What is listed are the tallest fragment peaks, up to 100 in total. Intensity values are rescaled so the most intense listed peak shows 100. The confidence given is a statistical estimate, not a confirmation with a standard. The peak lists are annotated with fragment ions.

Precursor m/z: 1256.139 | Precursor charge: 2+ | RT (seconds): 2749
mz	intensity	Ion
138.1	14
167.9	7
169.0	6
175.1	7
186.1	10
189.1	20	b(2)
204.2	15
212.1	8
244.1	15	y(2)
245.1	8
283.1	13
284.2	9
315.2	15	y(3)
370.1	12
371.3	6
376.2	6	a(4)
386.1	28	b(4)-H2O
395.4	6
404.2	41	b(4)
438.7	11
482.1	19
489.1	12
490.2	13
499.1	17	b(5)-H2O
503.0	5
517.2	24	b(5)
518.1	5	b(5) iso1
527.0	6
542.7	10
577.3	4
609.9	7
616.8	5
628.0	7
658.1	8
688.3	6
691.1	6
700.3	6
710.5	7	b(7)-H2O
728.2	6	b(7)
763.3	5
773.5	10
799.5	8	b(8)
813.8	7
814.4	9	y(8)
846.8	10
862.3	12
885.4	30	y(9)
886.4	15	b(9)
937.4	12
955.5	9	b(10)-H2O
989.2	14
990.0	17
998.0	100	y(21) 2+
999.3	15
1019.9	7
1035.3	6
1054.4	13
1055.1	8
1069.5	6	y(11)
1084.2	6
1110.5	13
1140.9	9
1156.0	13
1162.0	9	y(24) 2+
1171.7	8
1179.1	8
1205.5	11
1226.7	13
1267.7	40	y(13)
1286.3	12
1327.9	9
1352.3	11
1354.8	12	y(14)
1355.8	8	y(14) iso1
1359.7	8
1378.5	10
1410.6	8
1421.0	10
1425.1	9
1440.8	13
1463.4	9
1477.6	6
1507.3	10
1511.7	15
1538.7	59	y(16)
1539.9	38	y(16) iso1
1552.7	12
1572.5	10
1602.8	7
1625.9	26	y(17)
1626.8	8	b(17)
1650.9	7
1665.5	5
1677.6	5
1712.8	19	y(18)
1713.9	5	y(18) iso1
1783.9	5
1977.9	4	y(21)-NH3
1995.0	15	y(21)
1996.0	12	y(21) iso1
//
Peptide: STSQIPNASSPSSPTALANGTVQAPK
ID confidence: 0.99
Molecular formula: C105H175N31O40
Cleavages seen: 14 of 25
Source protein: Lysophospholipid acyltransferase LPCAT4 (Lpcat4, Q6NVG1)
Protein positions: 495-520
Measured neutral mass: 2510.263 Da
Residues whose order the peaks leave open: S1-T2, S3-Q4, P6-N7, P11-S12, P14-T15, A16-L17, N19-Q23, P25-K26

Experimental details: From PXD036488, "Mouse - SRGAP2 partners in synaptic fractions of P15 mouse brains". This sample is of Mus musculus origin. The protein sample was treated with trypsin for digestion. Fragmentation by HCD; spectra measured on Orbitrap Fusion. Fragment masses are of low resolution, good to about 0.5 m/z.